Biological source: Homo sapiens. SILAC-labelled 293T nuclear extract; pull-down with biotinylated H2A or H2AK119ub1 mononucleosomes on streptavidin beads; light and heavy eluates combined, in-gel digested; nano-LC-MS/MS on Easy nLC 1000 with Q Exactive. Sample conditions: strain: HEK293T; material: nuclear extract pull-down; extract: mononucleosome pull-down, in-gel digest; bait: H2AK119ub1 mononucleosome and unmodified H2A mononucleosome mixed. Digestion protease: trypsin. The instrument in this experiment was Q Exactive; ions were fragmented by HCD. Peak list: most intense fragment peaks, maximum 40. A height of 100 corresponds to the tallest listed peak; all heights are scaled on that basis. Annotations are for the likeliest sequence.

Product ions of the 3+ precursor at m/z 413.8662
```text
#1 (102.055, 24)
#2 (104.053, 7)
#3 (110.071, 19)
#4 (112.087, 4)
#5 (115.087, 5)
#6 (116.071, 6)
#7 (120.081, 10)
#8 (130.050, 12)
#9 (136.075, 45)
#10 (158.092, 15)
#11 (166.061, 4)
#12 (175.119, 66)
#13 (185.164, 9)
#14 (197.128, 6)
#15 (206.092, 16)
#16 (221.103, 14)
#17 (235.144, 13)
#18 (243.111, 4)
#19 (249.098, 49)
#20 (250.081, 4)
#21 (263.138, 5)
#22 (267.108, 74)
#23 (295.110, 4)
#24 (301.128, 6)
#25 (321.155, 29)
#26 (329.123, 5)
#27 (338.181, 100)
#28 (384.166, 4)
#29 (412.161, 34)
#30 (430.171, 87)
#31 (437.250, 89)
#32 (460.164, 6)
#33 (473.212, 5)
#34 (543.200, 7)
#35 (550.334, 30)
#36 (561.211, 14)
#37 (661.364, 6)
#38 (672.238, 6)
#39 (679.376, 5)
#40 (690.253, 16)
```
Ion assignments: 102.055 = a1, 104.053 = Imm-M, 110.071 = Imm-H, 112.087 = Imm-R-NH3, 136.075 = Imm-Y, 158.092 = y1-NH3, 175.119 = y1, 235.144 = int(VY-CO), 249.098 = b2-H2O, 263.138 = int(VY), 267.108 = b2, 295.110 = int(YM), 301.128 = int(HY), 321.155 = y2-NH3, 338.181 = y2, 412.161 = b3-H2O, 430.171 = b3, 437.250 = y3, 543.200 = b4-H2O, 550.334 = y4, 561.211 = b4, 661.364 = y5-H2O, 672.238 = b5-H2O, 679.376 = y5, 690.253 = b5
Top candidate: EHYMELVYR, 99%
Modified residues: none | Calculated mass: 1238.5754 Da | Explained intensity: 87% | From protein: DNA-directed RNA polymerase I subunit RPA1 (POLR1A, O95602) | Observed mass: 1238.577 Da | Order not shown by the fragments: E1-H2